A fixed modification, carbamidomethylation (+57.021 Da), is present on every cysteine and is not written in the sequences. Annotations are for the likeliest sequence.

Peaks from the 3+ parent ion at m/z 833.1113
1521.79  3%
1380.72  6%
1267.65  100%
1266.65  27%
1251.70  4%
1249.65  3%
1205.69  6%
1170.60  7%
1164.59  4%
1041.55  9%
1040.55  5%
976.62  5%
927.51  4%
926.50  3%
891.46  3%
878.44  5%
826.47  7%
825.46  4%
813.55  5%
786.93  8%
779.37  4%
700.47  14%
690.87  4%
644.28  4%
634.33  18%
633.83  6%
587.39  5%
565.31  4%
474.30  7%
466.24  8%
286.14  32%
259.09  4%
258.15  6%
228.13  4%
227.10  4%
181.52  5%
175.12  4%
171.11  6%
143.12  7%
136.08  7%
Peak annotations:
mz,ion
175.12,y1
474.30,y4
587.39,y5
700.47,y6
813.55,y7
976.62,y8
1205.69,y10
171.11,b2
143.12,a2
136.08,imm(Y)
Candidate: AVATVDKYQGMQNDYILLSLVR - 90%
Theoretical neutral mass: 2496.3046 Da; Mass error: +3.0 ppm; Share of listed intensity explained: 18%; Backbone bonds with an ion: 8 of 21; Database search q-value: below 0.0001; From protein: Aquarius, putative (TGME49_314410, S8G2P7); Residues: 1754-1775; Protein's organism: Toxoplasma gondii

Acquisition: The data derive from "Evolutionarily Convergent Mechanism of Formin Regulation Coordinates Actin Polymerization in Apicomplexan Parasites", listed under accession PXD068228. The biological source of the sample is Toxoplasma gondii ME49. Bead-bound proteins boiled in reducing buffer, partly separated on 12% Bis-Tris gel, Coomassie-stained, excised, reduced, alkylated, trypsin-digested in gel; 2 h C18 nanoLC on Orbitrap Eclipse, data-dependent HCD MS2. Experimental condition: strain: ME49; extract: in-gel tryptic digest. The peptides come from proteins digested with trypsin. The instrument in this experiment was Orbitrap Eclipse.